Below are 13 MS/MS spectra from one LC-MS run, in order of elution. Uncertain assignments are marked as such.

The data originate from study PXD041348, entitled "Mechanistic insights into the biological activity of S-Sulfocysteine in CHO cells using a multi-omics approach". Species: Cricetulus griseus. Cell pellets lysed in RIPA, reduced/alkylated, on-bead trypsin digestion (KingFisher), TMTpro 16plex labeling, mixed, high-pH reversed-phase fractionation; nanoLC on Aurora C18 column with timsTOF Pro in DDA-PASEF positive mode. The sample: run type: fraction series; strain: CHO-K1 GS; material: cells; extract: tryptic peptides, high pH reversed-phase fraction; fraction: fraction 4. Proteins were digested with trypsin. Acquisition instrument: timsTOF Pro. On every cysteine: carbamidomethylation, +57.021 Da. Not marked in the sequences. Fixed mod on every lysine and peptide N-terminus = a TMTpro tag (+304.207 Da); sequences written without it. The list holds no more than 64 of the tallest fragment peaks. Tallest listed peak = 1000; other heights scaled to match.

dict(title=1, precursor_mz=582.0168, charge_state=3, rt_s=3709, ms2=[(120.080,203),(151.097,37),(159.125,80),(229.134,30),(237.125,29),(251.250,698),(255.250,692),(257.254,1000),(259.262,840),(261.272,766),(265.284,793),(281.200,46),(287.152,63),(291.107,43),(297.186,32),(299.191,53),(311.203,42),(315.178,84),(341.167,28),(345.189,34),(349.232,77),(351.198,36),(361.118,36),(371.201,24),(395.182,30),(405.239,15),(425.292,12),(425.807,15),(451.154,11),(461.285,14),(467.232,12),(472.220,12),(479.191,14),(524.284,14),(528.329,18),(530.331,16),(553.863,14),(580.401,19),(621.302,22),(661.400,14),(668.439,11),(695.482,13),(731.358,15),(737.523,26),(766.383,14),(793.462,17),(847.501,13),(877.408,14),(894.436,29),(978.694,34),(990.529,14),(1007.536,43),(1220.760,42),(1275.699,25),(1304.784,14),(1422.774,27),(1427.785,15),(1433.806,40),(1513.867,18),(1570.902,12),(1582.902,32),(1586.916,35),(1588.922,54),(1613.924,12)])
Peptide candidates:
  KIQQNTFTR - probable, 90%
Assignments:
524.284 → y4
766.383 → y6
894.436 → y7
1007.536 → y8
737.523 → b1
425.807 → b2(2+)
553.863 → b4(2+)
1220.760 → b5
661.400 → b6(2+)
621.302 → y5-NH3
877.408 → y7-NH3
1304.784 → b6-NH3
120.080 → immonium F

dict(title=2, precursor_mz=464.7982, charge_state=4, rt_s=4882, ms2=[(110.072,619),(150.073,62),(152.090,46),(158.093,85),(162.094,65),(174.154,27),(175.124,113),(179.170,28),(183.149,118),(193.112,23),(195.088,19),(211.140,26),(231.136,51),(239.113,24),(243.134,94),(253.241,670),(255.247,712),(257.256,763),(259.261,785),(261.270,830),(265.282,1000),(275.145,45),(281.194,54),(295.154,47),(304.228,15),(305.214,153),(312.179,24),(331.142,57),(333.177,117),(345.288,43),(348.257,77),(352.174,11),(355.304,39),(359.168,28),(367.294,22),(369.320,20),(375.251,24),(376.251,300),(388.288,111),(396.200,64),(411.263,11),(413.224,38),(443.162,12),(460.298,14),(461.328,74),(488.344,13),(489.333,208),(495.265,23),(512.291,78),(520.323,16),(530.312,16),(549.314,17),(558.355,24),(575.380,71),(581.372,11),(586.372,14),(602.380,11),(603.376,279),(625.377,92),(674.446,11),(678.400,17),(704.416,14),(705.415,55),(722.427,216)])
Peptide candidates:
  ALNVKPLVTHR - secure, 99%
Assignments:
312.179 → y2
413.224 → y3
512.291 → y4
625.377 → y5
722.427 → y6
376.251 → b1
489.333 → b2
603.376 → b3
158.093 → y1-NH3
295.154 → y2-NH3
396.200 → y3-NH3
495.265 → y4-NH3
704.416 → y6-H2O
348.257 → a1
575.380 → a3
460.298 → prec-H2O(4+)
110.072 → immonium H
305.214 → cleaved tag

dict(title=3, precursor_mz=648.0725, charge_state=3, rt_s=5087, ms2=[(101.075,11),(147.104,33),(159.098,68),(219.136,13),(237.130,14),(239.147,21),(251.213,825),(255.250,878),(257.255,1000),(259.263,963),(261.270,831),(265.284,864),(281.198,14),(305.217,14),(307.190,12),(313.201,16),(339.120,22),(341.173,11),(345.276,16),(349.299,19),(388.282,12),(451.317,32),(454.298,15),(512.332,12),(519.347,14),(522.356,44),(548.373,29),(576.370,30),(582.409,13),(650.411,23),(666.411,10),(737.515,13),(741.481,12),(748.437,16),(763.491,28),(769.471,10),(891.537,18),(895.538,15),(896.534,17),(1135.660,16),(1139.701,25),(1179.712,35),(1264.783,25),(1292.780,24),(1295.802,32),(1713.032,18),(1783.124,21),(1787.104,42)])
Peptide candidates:
  KWQQLQAK - probable, 90%
Assignments:
451.317 → y1
522.356 → y2
650.411 → y3
763.491 → y4
891.537 → y5
737.515 → b1
1179.712 → b4
1292.780 → b5

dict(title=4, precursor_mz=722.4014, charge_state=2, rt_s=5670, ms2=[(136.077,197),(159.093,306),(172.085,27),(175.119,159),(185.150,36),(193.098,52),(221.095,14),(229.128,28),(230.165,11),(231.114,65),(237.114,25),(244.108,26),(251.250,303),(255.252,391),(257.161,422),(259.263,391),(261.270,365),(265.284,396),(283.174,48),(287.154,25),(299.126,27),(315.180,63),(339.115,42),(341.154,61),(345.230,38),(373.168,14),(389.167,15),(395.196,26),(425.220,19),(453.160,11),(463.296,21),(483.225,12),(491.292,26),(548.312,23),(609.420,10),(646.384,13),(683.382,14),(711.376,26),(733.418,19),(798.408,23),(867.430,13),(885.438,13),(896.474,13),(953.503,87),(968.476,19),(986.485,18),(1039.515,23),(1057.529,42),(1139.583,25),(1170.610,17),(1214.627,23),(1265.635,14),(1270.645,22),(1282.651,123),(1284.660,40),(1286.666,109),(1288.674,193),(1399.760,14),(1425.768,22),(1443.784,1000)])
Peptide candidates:
  WGYSSTAIVR - secure, 99%
Assignments:
175.119 → y1
646.384 → y6
733.418 → y7
896.474 → y8
953.503 → y9
491.292 → b1
548.312 → b2
711.376 → b3
798.408 → b4
885.438 → b5
986.485 → b6
1057.529 → b7
1170.610 → b8
257.161 → y2-NH3
315.180 → y6-NH3(2+)
867.430 → b5-H2O
968.476 → b6-H2O
1039.515 → b7-H2O
463.296 → a1
683.382 → a3
1443.784 → prec
136.077 → immonium Y
159.093 → immonium W

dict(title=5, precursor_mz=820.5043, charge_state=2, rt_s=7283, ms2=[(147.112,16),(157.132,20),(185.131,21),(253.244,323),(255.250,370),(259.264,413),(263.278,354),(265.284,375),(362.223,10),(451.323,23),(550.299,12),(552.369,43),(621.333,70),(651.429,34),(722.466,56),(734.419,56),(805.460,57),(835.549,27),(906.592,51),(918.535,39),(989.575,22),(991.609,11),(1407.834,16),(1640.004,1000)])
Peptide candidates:
  GGMAIALAVTK - probable, 90%
Assignments:
451.323 → y1
552.369 → y2
651.429 → y3
722.466 → y4
835.549 → y5
906.592 → y6
550.299 → b3
621.333 → b4
734.419 → b5
805.460 → b6
918.535 → b7
989.575 → b8
1640.004 → prec

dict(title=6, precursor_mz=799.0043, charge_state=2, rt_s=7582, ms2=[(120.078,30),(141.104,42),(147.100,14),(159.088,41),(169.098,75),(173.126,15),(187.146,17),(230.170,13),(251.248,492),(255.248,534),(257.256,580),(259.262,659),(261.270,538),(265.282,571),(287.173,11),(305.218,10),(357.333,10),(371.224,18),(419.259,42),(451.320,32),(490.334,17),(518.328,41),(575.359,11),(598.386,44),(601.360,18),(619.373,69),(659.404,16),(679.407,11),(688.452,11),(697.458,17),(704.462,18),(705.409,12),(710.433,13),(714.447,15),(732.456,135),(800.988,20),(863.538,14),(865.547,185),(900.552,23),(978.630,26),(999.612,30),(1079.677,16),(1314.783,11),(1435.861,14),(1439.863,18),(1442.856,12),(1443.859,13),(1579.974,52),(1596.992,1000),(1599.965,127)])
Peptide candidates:
  NVTLPAVFK - probable, 90%
Assignments:
451.320 → y1
598.386 → y2
697.458 → y3
865.547 → y5
978.630 → y6
1079.677 → y7
419.259 → b1
518.328 → b2
619.373 → b3
732.456 → b4
900.552 → b6
999.612 → b7
601.360 → b3-H2O
714.447 → b4-H2O
490.334 → a2
704.462 → a4
1596.992 → prec
120.078 → immonium F

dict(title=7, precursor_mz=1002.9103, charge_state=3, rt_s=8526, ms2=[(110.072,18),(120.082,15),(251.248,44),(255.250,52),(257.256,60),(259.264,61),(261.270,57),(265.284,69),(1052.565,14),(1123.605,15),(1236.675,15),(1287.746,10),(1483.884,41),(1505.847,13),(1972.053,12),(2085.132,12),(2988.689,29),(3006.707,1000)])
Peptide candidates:
  TAIGSFNGALSTVPVHDLGTTVIK - probable, 90%
Assignments:
1287.746 → y9
1483.884 → y11
1052.565 → b8
1123.605 → b9
1236.675 → b10
1972.053 → b17
2085.132 → b18
1505.847 → b13-H2O
3006.707 → prec
110.072 → immonium H
120.082 → immonium F

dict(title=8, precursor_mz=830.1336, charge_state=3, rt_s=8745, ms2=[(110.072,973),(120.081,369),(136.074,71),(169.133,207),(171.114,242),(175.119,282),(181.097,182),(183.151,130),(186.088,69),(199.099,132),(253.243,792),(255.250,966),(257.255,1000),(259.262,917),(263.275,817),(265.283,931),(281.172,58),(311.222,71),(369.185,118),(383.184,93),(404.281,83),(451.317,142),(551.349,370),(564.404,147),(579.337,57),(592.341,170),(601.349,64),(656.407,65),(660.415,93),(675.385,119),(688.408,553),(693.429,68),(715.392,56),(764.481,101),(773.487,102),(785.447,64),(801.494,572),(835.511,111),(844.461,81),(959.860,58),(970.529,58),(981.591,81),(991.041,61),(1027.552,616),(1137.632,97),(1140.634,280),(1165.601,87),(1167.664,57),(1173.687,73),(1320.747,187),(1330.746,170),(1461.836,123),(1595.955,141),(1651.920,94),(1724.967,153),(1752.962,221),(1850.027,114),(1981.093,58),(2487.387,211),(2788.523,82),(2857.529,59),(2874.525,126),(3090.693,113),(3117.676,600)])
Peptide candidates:
  VFHLPTTTFIGGQESALPLR - secure, 99%
Assignments:
175.119 → y1
656.407 → y6
785.447 → y7
970.529 → y9
1027.552 → y10
1140.634 → y11
844.461 → y16(2+)
404.281 → b1
551.349 → b2
688.408 → b3
801.494 → b4
601.349 → b8(2+)
1461.836 → b10
981.591 → b6-H2O
592.341 → b8-H2O(2+)
1330.746 → b9-H2O
660.415 → a3
110.072 → immonium H
120.081 → immonium F
Probable second peptide in the scan: SVVLMSHLGRPDGVPMPDKYSLEPVAAELK, charge 5, m/z 830.47; its peaks: y1 451.317, y2 564.404, y4 764.481, b14 1752.962, b15 1850.027, b20 2788.523, y23 3090.693, b23 3117.676

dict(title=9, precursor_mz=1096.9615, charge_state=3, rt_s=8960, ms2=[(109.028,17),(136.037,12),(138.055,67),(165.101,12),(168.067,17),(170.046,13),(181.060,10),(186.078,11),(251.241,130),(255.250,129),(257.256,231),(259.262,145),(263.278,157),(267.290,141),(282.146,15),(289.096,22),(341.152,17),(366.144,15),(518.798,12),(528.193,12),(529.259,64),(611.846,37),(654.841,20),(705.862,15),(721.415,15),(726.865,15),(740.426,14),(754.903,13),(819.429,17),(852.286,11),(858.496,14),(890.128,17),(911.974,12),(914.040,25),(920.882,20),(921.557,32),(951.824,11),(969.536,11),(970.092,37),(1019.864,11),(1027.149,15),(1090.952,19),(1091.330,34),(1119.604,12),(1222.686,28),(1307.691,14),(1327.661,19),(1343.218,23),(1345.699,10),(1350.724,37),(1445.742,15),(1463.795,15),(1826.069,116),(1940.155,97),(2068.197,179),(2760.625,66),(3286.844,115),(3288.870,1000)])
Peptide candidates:
  GADKVNTFSALLLEPYKPPSTQ - uncertain, 60%
Assignments:
529.259 → y5
1350.724 → y9
1463.795 → y10
721.415 → b8(2+)
1826.069 → b12
970.092 → b13(2+)
2068.197 → b14
2760.625 → b17
1090.952 → prec-H2O(3+)
3288.870 → prec

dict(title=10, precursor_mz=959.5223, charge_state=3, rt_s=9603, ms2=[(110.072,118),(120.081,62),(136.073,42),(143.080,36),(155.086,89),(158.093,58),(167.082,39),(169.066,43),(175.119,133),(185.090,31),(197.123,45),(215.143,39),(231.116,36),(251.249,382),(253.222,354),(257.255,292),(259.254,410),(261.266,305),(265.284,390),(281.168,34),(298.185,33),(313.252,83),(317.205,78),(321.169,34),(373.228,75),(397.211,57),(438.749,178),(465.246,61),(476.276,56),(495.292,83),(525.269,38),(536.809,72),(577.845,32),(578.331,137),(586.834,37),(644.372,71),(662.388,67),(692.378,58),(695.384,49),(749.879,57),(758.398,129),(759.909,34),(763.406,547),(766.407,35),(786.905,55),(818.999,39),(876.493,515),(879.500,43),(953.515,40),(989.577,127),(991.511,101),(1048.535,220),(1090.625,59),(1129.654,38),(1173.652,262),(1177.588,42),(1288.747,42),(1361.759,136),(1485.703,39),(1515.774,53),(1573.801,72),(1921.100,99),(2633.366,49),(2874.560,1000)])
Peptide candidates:
  CLNALITTLGPELQGNNTSVSTLR - secure, 99%
Assignments:
175.119 → y1
476.276 → y4
662.388 → y6
991.511 → y9
1048.535 → y10
1515.774 → y14
758.398 → y14(2+)
786.905 → y15(2+)
465.246 → b1
578.331 → b2
692.378 → b3
763.406 → b4
876.493 → b5
989.577 → b6
1090.625 → b7
1361.759 → b10
158.093 → y1-NH3
644.372 → y6-H2O
749.879 → y14-NH3(2+)
1173.652 → b8-H2O
953.515 → prec-H2O(3+)
397.211 → internal LGPE
525.269 → internal PELQG

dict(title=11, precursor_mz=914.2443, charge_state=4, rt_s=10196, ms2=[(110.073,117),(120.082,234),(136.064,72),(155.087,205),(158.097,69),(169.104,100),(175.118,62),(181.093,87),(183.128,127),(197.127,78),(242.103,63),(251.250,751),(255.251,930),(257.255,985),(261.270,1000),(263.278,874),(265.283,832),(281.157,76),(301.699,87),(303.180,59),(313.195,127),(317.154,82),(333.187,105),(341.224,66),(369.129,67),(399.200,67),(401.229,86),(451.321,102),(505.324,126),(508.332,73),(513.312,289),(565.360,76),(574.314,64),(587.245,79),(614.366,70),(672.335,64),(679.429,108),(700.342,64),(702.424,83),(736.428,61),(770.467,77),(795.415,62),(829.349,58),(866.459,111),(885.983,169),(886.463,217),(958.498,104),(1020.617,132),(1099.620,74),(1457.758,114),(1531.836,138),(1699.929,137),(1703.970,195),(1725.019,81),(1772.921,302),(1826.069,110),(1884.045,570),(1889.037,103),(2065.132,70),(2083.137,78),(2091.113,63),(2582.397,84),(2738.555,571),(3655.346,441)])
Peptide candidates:
  ATEQLQTALRDPAALPTLCDLLASATDPQIR - uncertain, 60%
Assignments:
175.118 → y1
513.312 → y4
958.498 → y9
1531.836 → b11
1699.929 → b13
885.983 → b14(2+)
1884.045 → b15
2065.132 → b17-NH3

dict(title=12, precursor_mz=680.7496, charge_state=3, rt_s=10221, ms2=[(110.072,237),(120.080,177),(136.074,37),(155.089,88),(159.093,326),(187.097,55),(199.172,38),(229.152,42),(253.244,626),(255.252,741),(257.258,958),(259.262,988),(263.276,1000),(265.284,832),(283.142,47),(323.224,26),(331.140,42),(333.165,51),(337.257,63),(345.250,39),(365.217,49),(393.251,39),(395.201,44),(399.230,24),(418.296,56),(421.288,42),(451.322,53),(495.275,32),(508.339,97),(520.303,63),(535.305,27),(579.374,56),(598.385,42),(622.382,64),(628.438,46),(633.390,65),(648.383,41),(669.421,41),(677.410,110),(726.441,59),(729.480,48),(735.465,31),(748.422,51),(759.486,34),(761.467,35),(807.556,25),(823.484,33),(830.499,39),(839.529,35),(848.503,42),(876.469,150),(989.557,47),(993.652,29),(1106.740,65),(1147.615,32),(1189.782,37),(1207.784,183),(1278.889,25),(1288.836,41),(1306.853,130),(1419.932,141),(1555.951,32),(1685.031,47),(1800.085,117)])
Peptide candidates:
  SQIDQLVLIFAGK - probable, 90%
Assignments:
451.322 → y1
508.339 → y2
579.374 → y3
726.441 → y4
839.529 → y5
520.303 → b2
633.390 → b3
748.422 → b4
876.469 → b5
989.557 → b6
120.080 → immonium F

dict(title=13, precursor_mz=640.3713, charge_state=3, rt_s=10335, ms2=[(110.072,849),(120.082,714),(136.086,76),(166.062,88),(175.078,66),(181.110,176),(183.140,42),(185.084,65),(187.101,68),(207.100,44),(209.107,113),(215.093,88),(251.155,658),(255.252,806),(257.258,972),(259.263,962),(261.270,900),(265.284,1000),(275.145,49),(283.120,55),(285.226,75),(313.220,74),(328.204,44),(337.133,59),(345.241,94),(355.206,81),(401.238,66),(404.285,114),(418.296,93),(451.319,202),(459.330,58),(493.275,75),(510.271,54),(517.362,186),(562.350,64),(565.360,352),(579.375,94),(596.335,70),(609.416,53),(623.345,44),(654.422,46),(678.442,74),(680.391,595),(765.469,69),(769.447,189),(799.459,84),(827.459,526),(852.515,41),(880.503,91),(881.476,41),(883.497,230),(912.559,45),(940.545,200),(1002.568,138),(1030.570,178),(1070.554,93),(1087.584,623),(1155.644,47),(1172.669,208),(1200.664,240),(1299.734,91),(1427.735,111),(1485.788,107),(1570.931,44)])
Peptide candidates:
  IFDFLVDSINK - secure, 99%
Assignments:
451.319 → y1
678.442 → y3
765.469 → y4
880.503 → y5
418.296 → b1
565.360 → b2
680.391 → b3
827.459 → b4
940.545 → b5
799.459 → a4
120.082 → immonium F